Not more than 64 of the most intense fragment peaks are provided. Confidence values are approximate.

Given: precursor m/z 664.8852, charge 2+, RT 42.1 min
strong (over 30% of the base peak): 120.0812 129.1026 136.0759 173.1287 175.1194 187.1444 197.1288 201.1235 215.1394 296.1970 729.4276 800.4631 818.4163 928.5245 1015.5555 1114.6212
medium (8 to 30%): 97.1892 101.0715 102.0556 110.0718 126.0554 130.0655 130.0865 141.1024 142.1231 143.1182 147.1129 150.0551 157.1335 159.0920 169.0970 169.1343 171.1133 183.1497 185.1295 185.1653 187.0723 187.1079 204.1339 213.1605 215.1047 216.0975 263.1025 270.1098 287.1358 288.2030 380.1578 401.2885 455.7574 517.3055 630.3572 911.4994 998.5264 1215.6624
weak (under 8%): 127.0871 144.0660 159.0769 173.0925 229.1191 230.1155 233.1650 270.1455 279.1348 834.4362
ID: ITVSQAVNDIIR [0.99]
Modified residues: none
Calculated mass: 1327.7460 Da
Intensity explained: 59%
Bonds covered: 10 of 11
Order not fixed by the main ion series: N8-D9
Annotation:
y9	1015.5555
b2-H2O	197.1288
y7	800.4631
b2	215.1394
a2	187.1444
internal-TV-CO	173.1287
y1	175.1194
y10	1114.6212
b3-H2O	296.1970
y6	729.4276
y8	928.5245
internal-TV	201.1235
y5	630.3572
imm(Q)	101.0715
internal-VS	187.1079
internal-SQ	216.0975
y3	401.2885
internal-VS-H2O	169.0970
internal-AV-CO	143.1182
y2	288.2030
y8-H2O²⁺	455.7574
y8-NH3	911.4994
internal-SQA	287.1358
internal-AV	171.1133
y11	1215.6624
y9-NH3	998.5264
internal-DI	229.1191

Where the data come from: Proteins were proteolysed with trypsin. The peptides were measured on Q Exactive HF.